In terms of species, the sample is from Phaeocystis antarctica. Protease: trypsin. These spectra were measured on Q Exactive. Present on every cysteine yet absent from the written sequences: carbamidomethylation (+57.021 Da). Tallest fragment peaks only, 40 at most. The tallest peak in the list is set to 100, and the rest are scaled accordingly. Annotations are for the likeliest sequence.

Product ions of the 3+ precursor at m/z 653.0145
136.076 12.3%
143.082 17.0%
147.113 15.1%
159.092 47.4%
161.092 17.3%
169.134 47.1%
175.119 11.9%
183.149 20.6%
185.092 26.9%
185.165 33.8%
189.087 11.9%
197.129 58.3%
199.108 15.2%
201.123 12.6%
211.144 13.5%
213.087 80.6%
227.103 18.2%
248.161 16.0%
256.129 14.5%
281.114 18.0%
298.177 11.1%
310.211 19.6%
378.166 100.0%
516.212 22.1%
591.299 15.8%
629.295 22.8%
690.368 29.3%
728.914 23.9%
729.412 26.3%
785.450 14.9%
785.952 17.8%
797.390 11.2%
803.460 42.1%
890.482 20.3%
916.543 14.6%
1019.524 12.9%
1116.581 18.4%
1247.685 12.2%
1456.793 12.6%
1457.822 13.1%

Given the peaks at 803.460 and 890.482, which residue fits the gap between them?
The distance between the peaks is 87.022, which fits the residue mass of serine (S), 87.032.

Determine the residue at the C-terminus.
Lysine, symbol K.

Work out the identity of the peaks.
147.113 is y1 +K; 248.161 is y2 +T; 591.299 is y5 +DEV; 690.368 is y6 +V; 803.460 is y7 +I; 890.482 is y8 +S; 1019.524 is y9 +E; 1116.581 is y10 +P; 310.211 is b3 +VLP; 185.165 is a2; 256.129 is int. PAS; 516.212 is int. PASME; 629.295 is int. PASMEL

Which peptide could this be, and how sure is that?
* VLPASMELPESIVDEVTK | 0.95

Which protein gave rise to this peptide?
peptidylprolyl isomerase (PANT1444_LOCUS20519, A0A7S0I4M1), residues 361 to 378.